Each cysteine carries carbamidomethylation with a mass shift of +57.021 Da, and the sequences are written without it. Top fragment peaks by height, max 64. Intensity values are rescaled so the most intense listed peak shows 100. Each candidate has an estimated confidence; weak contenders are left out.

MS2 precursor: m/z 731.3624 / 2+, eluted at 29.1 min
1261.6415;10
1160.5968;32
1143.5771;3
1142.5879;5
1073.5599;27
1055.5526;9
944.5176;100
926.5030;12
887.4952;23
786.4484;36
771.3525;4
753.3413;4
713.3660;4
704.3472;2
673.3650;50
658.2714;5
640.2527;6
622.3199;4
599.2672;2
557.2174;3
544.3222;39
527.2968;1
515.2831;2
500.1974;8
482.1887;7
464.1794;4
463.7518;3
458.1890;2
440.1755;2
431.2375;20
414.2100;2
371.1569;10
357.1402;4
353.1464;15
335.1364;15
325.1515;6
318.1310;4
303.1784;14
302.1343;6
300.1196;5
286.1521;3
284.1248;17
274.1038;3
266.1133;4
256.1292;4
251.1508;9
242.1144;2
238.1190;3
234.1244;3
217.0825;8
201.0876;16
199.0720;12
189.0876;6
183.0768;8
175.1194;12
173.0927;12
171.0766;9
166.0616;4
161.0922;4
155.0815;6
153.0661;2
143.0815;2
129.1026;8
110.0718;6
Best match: EATSEGTLELQQR (confidence 99%)
PTMs: none
Precursor error: -0.3 ppm
Share of listed intensity explained: 81%
Cleavages seen: 11 of 12
From protein: Zinc finger protein 232 (ZNF232, Q9UNY5)
Precursor neutral mass: 1460.710 Da
Residues whose order the peaks leave open: E1-A2
Matched peaks:
* 944.5176 = y8
* 673.3650 = y5
* 544.3222 = y4
* 786.4484 = y6
* 1160.5968 = y10
* 1073.5599 = y9
* 887.4952 = y7
* 431.2375 = y3
* 284.1248 = b3-H2O
* 201.0876 = b2
* 303.1784 = y2
* 926.5030 = y8-H2O
* 199.0720 = internal SE-H2O
* 173.0927 = a2
* 175.1194 = y1
* 1261.6415 = y11
* 371.1569 = b4-H2O
* 171.0766 = internal TS-H2O
* 1055.5526 = y9-H2O
* 500.1974 = b5-H2O
* 183.0768 = b2-H2O
* 217.0825 = internal SE
* 189.0876 = internal TS
* 302.1343 = b3
* 658.2714 = b7-H2O
* 300.1196 = internal TSE-H2O
* 1142.5879 = y10-H2O
* 161.0922 = internal TS-CO
* 771.3525 = b8-H2O
* 622.3199 = y11-H2O++
* 318.1310 = internal TSE
* 274.1038 = internal SEG
* 286.1521 = y2-NH3
* 1143.5771 = y10-NH3
* 557.2174 = b6-H2O
* 414.2100 = y3-NH3
* 527.2968 = y4-NH3

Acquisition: The sample derives from Homo sapiens. Fragmented using HCD.